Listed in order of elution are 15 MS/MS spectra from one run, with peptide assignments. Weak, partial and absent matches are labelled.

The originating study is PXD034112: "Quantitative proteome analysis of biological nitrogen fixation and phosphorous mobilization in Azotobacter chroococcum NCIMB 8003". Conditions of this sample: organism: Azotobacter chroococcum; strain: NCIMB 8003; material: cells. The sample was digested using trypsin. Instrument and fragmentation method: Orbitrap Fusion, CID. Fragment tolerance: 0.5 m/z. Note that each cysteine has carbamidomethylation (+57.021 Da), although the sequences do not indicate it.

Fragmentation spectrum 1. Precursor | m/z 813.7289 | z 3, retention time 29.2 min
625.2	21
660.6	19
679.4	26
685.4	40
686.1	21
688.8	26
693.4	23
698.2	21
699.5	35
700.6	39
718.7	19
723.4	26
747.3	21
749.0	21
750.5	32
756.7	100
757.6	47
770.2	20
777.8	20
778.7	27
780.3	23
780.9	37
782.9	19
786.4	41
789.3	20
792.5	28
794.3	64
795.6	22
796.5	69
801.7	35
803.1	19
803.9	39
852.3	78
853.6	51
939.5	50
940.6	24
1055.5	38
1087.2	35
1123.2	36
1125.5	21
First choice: GHALM(ox)VHAGGDNHADSPAPLGGGGAR at M+1, probability 60%
Ion assignments: b6 625.2, y15++ 688.8, y24+++ 749.0, b15++ 750.5, y10 852.3, y11 939.5, y11 13C 940.6, y23++ 1087.2, y13 1125.5

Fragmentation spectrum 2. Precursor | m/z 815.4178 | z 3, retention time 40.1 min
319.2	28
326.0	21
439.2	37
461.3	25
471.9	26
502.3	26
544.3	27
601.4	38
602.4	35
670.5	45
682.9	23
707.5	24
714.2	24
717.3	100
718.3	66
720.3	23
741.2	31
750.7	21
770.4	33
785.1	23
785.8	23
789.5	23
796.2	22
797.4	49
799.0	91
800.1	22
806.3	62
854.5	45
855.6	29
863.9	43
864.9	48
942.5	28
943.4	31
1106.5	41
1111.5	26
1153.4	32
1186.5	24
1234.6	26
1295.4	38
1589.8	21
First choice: RVETDLVEYGAVEQHPKMEGR at M+1, probability 90%
Molecular formula: C104H167N31O35S
Ion assignments: b8++ 471.9, y14+++ or b9-H2O++ 544.3, b5 601.4, y6 717.3, y7 854.5, y7 13C 855.6, b15++ 863.9, b8 942.5, b19++ 1106.5, y9 1111.5, b14 1589.8

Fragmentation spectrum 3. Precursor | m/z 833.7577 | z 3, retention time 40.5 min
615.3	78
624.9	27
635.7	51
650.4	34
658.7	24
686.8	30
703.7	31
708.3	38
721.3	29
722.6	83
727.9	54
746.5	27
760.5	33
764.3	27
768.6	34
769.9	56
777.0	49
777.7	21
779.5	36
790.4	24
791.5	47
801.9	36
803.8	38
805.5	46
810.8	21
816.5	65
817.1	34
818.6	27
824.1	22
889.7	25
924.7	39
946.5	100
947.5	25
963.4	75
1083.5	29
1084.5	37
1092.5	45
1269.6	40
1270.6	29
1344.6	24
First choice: AMDRIFVLHADHEQNASTSTVR at M+1, probability 90%
Molecular formula: C105H168N34O35S
Ion assignments: y11++ 615.3, b11++ 635.7, y6 650.4, b12++ 703.7, y13++ 708.3, y7 721.3, y19+++ 727.9, b13++ 768.6, y14++ 777.0, b15++ 889.7, b8 946.5, b8 13C 947.5, y9 963.4, b9 1083.5, y10 1092.5, b11 1269.6, b11 13C 1270.6, y12 1344.6

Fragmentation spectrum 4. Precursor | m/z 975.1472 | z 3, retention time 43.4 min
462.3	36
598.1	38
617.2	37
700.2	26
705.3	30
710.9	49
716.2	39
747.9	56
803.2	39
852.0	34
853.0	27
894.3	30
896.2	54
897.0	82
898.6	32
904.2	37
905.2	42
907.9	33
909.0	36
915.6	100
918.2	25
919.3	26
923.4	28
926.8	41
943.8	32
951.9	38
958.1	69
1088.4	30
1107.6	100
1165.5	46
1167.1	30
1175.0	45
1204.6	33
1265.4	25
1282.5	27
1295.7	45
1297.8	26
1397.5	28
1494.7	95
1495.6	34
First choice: M(ox)KADIHPNYVEIEATCSCGNVIKTR at M+1, probability 35%
Ion assignments: b4 462.3, y10++ 598.1, y16++ 919.3, b8 923.4, b19-H2O++ or b19-NH3++ 1088.4, y20++ 1175.0, y11 1295.7, b11-NH3 1297.8

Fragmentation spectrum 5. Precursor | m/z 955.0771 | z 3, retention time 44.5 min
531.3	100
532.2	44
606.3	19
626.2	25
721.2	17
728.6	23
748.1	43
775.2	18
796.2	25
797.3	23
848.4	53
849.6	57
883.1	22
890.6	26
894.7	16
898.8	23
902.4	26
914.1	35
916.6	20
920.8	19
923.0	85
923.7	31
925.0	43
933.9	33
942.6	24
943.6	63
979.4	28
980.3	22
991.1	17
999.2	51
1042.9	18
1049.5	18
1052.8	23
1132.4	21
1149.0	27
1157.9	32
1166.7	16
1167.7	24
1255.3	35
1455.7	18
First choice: RYGNDGYGENQNTGGNWMTSEPGSDR at M+1, probability 80%
Ion assignments: y5 531.3, y5 13C 532.2, b5 606.3, y14++ 748.1, y8 848.4, b16++ 849.6, b8 883.1, b17++ 942.6, y9 979.4, b19-H2O++ 1049.5, b21++ 1166.7

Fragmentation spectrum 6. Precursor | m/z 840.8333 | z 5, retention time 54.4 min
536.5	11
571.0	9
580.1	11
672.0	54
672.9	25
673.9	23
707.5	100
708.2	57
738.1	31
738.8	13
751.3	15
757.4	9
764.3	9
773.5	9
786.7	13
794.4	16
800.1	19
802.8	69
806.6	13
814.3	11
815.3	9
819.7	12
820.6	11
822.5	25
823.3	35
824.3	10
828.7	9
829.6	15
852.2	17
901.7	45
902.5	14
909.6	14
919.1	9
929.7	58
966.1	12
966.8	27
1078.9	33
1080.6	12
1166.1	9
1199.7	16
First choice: RMQFQHATASALAPQTEDGDLEVVEEPQAGAVPVRPEPK at M+1, probability 80%
Ion assignments: b9++ 536.5, b12++ 672.0, b13++ 707.5, y14++ 738.1, y7 822.5, y16++ 852.2, y17++ 901.7, y26+++ 929.7, y18++ 966.1, b20++ 1078.9, y20++ 1080.6, y22++ 1166.1, b22++ 1199.7

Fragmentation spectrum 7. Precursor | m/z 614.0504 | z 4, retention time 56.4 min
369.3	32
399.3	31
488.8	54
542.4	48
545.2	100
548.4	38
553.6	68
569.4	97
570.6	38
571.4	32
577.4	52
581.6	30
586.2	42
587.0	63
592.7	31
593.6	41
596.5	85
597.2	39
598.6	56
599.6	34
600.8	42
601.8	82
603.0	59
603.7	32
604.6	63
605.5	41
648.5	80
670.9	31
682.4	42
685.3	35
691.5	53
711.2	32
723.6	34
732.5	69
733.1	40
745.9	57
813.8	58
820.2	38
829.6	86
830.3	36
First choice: CGYEWVGHPGVDNGELLSLHGR at M+1, probability 99%
Molecular formula: C107H158N32O33S
Ion assignments: y3 369.3, y5 569.4, y5 13C 570.6, y6 682.4, y14++ 732.5, y16++ or b15++ 829.6

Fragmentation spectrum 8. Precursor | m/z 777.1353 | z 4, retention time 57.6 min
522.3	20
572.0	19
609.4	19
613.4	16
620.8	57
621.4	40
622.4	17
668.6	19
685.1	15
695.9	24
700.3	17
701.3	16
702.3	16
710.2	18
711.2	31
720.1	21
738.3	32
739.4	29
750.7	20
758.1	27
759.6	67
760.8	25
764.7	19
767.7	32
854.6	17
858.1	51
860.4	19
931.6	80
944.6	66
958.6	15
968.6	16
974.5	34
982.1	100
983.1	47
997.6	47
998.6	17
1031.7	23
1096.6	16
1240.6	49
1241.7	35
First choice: IAETEKYAHVTFFFSGGREEPFAGEER at M+1, probability 90%
Molecular formula: C141H202N36O44
Ion assignments: b9++ 522.3, b10++ 572.0, y16+++ 621.4, b12++ 695.9, y13++ 711.2, b20+++ 767.7, y22+++ 854.6, y15++ 858.1, y16++ 931.6, y25+++ 974.5, y17++ 982.1, y18++ 1031.7

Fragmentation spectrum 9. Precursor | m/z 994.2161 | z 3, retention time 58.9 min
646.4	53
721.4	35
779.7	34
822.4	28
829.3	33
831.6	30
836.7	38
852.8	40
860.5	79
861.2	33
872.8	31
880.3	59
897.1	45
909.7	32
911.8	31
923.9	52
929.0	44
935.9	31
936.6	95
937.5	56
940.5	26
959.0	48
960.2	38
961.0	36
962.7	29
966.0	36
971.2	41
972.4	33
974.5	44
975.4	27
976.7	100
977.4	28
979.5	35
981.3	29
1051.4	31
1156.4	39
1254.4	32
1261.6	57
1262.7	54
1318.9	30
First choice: IAQERAPGLPIDGPLQYDAASVASVGKQK at M+1, probability 90%
Molecular formula: C131H215N37O42
Ion assignments: y6 646.4, y16-H2O++ 822.4, b16++ 829.3, y16++ 831.6, y17++ 860.5, b9 936.6, b9 13C 937.5, y10 974.5, y10 13C 975.4, y23++ 1156.4, b12 1261.6, b12 13C 1262.7, b13 1318.9

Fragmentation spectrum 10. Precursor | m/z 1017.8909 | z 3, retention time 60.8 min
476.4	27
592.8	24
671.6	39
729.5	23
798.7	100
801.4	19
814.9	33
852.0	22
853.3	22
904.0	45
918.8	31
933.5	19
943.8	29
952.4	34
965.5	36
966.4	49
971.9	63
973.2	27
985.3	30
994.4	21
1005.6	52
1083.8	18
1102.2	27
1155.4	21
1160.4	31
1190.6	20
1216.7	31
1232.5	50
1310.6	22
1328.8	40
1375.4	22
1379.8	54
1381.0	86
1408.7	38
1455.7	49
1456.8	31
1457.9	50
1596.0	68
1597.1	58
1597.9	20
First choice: IAGHKAQMNYDLIPAVIYTHPEIATVGK at M+1, probability 90%
Molecular formula: C139H220N36O39S
Ion assignments: b9++ or y9++ 476.4, y15++ 798.7, b17++ 918.8, b9-H2O or y9-H2O 933.5, b22++ 1232.5, y12 1328.8, b13 1455.7, b13 13C 1456.8, y15 1596.0, y15 13C 1597.1

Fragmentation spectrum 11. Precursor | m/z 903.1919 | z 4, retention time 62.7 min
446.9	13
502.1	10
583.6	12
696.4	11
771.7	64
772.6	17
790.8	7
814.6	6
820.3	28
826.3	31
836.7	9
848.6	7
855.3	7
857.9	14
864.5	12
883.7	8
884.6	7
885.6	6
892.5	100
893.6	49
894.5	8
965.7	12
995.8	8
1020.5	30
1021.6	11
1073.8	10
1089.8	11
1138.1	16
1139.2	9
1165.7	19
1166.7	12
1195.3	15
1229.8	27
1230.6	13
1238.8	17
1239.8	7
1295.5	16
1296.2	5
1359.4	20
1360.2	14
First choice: GAALMVCSHLGRPTEGEYSEENSLQPVADYLSK at M+1, probability 65%; GAALMVCSHLGRPTEGEYSEEN(deam)SLQPVADYLSK, probability 20%
The extra dalton could be deamidation or an isotope peak.
Ion assignments for the first candidate: y8++ 446.9, y6 696.4, b23+++ 826.3, y8 892.5, y8 13C 893.6, b18++ 965.7, b28+++ 995.8, y9 1020.5, y9 13C 1021.6, b20++ 1073.8, b21++ 1138.1, b22++ 1195.3, b23-H2O++ 1229.8, b23++ 1238.8, b24++ 1295.5, b25++ 1359.4

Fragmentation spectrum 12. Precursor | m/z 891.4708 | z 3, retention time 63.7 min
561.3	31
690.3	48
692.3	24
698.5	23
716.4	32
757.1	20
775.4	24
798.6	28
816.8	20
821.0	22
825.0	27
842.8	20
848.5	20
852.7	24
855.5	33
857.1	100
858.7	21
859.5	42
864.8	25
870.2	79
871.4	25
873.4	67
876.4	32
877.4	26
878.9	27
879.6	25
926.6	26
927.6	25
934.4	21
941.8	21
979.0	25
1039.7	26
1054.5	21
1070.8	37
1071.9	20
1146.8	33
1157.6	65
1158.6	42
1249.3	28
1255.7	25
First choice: ERVFIAPLLSESTASENHESIWR at M+1, probability 90%
Molecular formula: C118H183N33O38
Ion assignments: y4 561.3, y5 690.3, b6-H2O or b19-H2O+++ 698.5, b6 716.4, y14++ 816.8, y22+++ 848.5, b16-H2O++ 857.1, y15++ 873.4, b8 926.6, y17++ 979.0, b9 1039.7, y19++ 1070.8, y9 1157.6, y9 13C 1158.6, b22++ 1249.3, b11 1255.7

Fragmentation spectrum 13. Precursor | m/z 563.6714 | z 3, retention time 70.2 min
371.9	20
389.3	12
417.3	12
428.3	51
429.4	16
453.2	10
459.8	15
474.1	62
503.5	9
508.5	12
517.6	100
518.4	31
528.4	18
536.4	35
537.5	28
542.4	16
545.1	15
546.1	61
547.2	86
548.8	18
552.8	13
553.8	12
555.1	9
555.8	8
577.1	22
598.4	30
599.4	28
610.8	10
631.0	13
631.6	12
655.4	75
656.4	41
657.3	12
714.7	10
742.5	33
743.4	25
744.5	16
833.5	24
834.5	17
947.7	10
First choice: FKLFPAEISGGIPALK at M+1, probability 99%
Molecular formula: C82H130N18O20
Ion assignments: y8++ 371.9, b3 389.3, b7++ 417.3, y4 428.3, y4 13C 429.4, b8++ 474.1, b9++ 517.6, y11++ 528.4, b4 536.4, b10++ 546.1, y12++ 577.1, y6 598.4, b12++ 631.0, y7 655.4, y7 13C 656.4, y8 742.5, b7 833.5

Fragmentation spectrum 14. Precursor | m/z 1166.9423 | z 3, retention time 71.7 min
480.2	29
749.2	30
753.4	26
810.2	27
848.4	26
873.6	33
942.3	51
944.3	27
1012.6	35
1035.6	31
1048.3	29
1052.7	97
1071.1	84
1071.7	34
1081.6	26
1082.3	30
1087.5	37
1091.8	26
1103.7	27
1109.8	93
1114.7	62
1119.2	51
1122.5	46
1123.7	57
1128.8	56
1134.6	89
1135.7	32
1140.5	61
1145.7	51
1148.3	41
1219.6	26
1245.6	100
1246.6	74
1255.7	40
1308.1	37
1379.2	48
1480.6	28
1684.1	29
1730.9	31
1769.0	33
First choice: GGSTELAKEIAMHVAASNPQFLSPSQVSEEAIAK at M+1, probability 40%; GGSTELAKEIAMHVAASN(deam)PQFLSPSQVSEEAIAK, probability 20%
The extra dalton could be deamidation or an isotope peak.
Ion assignments for the first candidate: y14++ 753.4, b9 873.6, y21++ 1087.5, y32+++ 1128.8, y12 1245.6, y12 13C 1246.6, y16 1730.9

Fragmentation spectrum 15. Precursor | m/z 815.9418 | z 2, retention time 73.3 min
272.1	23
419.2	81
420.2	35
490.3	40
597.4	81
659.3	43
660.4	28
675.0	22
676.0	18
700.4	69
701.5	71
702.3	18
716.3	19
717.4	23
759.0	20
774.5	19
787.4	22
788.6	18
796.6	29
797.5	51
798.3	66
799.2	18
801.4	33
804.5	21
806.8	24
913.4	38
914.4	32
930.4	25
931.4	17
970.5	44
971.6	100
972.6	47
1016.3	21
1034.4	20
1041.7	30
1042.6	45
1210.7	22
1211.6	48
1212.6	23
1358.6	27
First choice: VLEDMAGVNPLAFPR at M+2, probability 60%; VLEDMAGVN(deam)PLAFPR at M+1, probability 40%
The extra dalton could be deamidation or an isotope peak.
Ion assignments for the first candidate: y2 272.1, y3 419.2, y4 490.3, b6 659.3, y6 700.4, b7 716.3, a8 787.4, y8 913.4, y9 970.5, y10 1041.7, b12 1210.7